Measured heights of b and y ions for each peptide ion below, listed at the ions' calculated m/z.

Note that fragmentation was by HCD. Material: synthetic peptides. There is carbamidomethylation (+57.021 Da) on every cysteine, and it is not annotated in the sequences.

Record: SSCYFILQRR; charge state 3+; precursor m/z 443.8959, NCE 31
175.0713; 10.31 <b2> | 175.1190; 16.26 <y1> | 286.6850; 1.89 <y4^2+> | 335.1020; 1.12 <b3> | 416.7612; 32.06 <y6^2+>
459.2786; 1.22 <y3> | 498.2929; 81.93 <y7^2+> | 572.3627; 3.85 <y4> | 578.3082; 100.00 <y8^2+> | 621.8242; 38.48 <y9^2+>
685.4468; 1.95 <y5> | 832.5152; 1.44 <y6>

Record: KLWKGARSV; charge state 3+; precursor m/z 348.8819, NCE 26
118.0863; 1.57 <y1> | 205.1183; 1.64 <y2> | 216.6319; 1.18 <y4^2+> | 242.1863; 2.16 <b2> | 245.1426; 3.09 <y5^2+>
278.6839; 1.02 <b4^2+> | 309.1901; 14.34 <y6^2+> | 361.2194; 7.02 <y3> | 402.2298; 25.27 <y7^2+> | 428.2656; 6.98 <b3>
432.2565; 13.57 <y4> | 458.7718; 44.31 <y8^2+> | 489.2780; 100.00 <y5> | 556.3606; 1.44 <b4> | 617.3729; 44.09 <y6>
803.4523; 4.92 <y7>

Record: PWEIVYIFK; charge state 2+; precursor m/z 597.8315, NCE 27
147.1128; 22.12 <y1> | 284.1393; 63.18 <b2> | 294.1812; 24.13 <y2> | 413.1819; 25.17 <b3> | 526.2660; 13.18 <b4>
570.3286; 33.06 <y4> | 669.3970; 13.73 <y5> | 782.4811; 22.89 <y6> | 788.3978; 16.15 <b6> | 911.5237; 100.00 <y7>
1097.6030; 50.68 <y8>

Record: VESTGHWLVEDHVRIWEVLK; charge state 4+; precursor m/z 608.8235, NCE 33
147.1128; 85.89 <y1> | 229.1183; 71.34 <b2> | 260.1969; 56.05 <y2> | 359.2653; 9.27 <y3> | 590.3535; 54.83 <y9^2+>
647.8669; 7.95 <y10^2+> | 653.6915; 28.54 <y15^3+> | 706.3812; 27.22 <y17^3+> | 712.3882; 30.08 <y11^2+> | 735.3919; 100.00 <y18^3+>
761.9225; 39.38 <y12^2+> | 778.4061; 38.38 <y19^3+> | 818.4645; 50.63 <y13^2+> | 911.5042; 67.68 <y14^2+> | 972.9894; 29.98 <b16^2+>
980.0336; 9.85 <y15^2+> | 1008.5443; 11.30 <y16^2+>

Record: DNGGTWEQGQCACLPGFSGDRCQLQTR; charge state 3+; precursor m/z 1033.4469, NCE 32
175.1190; 12.27 <y1> | 230.0771; 2.36 <b2> | 276.1666; 3.94 <y2> | 323.1876; 1.53 <y5^2+> | 404.2252; 2.70 <y3>
481.2534; 14.36 <y7^2+> | 517.3093; 3.40 <y4> | 567.2776; 4.04 <y9^2+> | 610.7936; 10.68 <y10^2+> | 684.3279; 2.99 <y11^2+>
712.8386; 7.97 <y12^2+> | 761.3650; 100.00 <y13^2+> | 805.3985; 4.40 <y6> | 817.9070; 20.58 <y14^2+> | 897.9224; 17.90 <y15^2+>
933.4409; 16.44 <y16^2+> | 961.4996; 7.96 <y7> | 1013.4562; 25.56 <y17^2+> | 1077.4855; 8.94 <y18^2+> | 1105.9962; 40.04 <y19^2+>
1170.0255; 18.69 <y20^2+> | 1234.5469; 18.31 <y21^2+> | 1327.5864; 5.57 <y22^2+>

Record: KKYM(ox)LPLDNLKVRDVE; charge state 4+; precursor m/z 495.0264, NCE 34
129.1022; 34.16 <b2^2+> | 148.0604; 21.94 <y1> | 247.1288; 2.83 <y2> | 257.1972; 2.03 <b2> | 284.1516; 1.63 <b4^2+>
340.6936; 4.50 <b5^2+> | 363.1963; 0.32 <y9^3+> | 373.2138; 4.84 <y6^2+> | 389.2200; 2.00 <b6^2+> | 420.2605; 1.39 <b3>
429.7558; 3.59 <y7^2+> | 433.2419; 30.57 <y11^3+> | 445.7621; 1.41 <b7^2+> | 454.2601; 0.87 <b11^3+> | 486.7773; 11.97 <y8^2+>
487.2829; 6.25 <b12^3+> | 518.2569; 9.22 <y4> | 544.2908; 16.99 <y9^2+> | 560.2970; 2.64 <b9^2+> | 567.2960; 4.95 <b4>
574.3028; 0.57 <y14^3+> | 577.6589; 2.28 <b14^3+> | 600.8328; 25.88 <y10^2+> | 616.8390; 0.70 <b10^2+> | 617.0011; 5.74 <y15^3+>
617.3253; 34.40 <y5> | 649.3591; 100.00 <y11^2+> | 680.3800; 2.30 <b5> | 705.9012; 5.02 <y12^2+> | 745.4203; 17.03 <y6>
779.4189; 0.89 <y13^2+> | 858.5043; 2.99 <y7> | 972.5472; 2.56 <y8> | 1087.5742; 5.61 <y9> | 1200.6583; 1.24 <y10>

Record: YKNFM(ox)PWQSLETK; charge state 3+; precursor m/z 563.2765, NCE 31
136.0744; 100.00 <imm(Y)> | 147.1128; 20.40 <y1> | 248.1605; 36.67 <y2> | 289.1632; 4.02 <y5^2+> | 292.1656; 11.64 <b2>
350.6598; 11.11 <b5^2+> | 353.1925; 3.99 <y6^2+> | 377.2031; 9.53 <y3> | 406.2085; 4.38 <b3> | 446.2322; 12.14 <y7^2+>
490.2871; 12.73 <y4> | 492.2258; 8.44 <b7^2+> | 494.7585; 40.14 <y8^2+> | 553.2769; 11.17 <b4> | 556.2551; 2.14 <b8^2+>
568.2762; 4.95 <y9^2+> | 577.3192; 66.60 <y5> | 656.3132; 2.50 <b10^2+> | 700.3123; 34.18 <b5> | 705.3777; 68.51 <y6>
762.8794; 6.85 <y12^2+> | 797.3651; 8.03 <b6> | 891.4570; 18.44 <y7> | 983.4444; 4.37 <b7> | 988.5098; 42.43 <y8>

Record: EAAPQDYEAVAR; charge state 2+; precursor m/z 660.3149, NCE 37
175.1190; 24.10 <y1> | 201.0870; 47.68 <b2> | 246.1561; 17.58 <y2> | 272.1241; 4.03 <b3> | 345.2245; 10.88 <y3>
354.6874; 0.44 <y6^2+> | 369.1768; 0.37 <b4> | 416.2616; 41.72 <y4> | 497.2354; 0.35 <b5> | 524.7565; 46.14 <y9^2+>
545.3042; 28.66 <y5> | 560.2751; 1.40 <y10^2+> | 708.3675; 73.00 <y6> | 823.3945; 100.00 <y7> | 951.4531; 54.30 <y8>
1048.5059; 67.63 <y9> | 1119.5430; 5.92 <y10> | 1190.5801; 0.62 <y11>

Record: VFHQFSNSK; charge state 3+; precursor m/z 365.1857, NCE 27
147.1128; 11.08 <y1> | 192.6051; 0.65 <b3^2+> | 218.1135; 0.30 <y4^2+> | 234.1448; 17.49 <y2> | 247.1441; 0.72 <b2>
256.6344; 0.96 <b4^2+> | 291.6477; 0.82 <y5^2+> | 348.1878; 10.75 <y3> | 355.6770; 0.48 <y6^2+> | 373.6847; 0.32 <b6^2+>
384.2030; 7.35 <b3> | 424.2065; 100.00 <y7^2+> | 435.2198; 26.68 <y4> | 474.2221; 0.46 <b8^2+> | 497.7407; 78.52 <y8^2+>
512.2616; 3.03 <b4> | 582.2882; 25.54 <y5> | 659.3300; 0.88 <b5> | 710.3468; 43.60 <y6> | 746.3621; 0.31 <b6>
847.4057; 2.14 <y7>

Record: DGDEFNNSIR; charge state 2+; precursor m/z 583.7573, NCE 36
173.0557; 30.10 <b2> | 175.1190; 49.51 <y1> | 288.0826; 34.28 <b3> | 288.2030; 7.85 <y2> | 375.2350; 17.55 <y3>
489.2780; 21.11 <y4> | 603.3209; 87.21 <y5> | 750.3893; 100.00 <y6> | 879.4319; 55.91 <y7> | 994.4589; 9.69 <y8>